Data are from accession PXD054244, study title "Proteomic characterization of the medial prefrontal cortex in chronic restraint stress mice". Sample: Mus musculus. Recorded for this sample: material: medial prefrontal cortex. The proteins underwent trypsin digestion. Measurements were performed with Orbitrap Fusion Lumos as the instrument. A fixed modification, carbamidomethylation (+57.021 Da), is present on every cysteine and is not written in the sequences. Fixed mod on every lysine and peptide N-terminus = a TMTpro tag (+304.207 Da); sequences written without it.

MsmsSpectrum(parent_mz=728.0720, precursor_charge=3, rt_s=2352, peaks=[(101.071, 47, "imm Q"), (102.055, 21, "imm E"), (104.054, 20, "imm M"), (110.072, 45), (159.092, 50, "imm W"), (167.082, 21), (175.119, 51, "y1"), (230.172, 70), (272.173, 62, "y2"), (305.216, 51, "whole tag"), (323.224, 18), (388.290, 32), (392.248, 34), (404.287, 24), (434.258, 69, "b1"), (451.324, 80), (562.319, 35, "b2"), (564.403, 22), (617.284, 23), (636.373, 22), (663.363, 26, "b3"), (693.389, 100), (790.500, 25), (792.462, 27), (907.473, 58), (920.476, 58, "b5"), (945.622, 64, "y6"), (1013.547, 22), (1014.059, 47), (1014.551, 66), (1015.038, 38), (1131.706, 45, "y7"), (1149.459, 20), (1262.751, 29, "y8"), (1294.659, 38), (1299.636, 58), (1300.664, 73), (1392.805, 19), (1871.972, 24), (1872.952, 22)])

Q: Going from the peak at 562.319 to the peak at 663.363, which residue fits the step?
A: The gap comes to 101.044. The residue that fits is threonine (T), residue mass 101.048.

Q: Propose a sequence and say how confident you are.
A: EQTQEMWGALKPR
ID confidence: near certain
Next best: none in contention

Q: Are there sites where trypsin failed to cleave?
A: None.

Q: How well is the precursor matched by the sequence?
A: From the calculated m/z, 728.0693, an error of +3.7 ppm follows.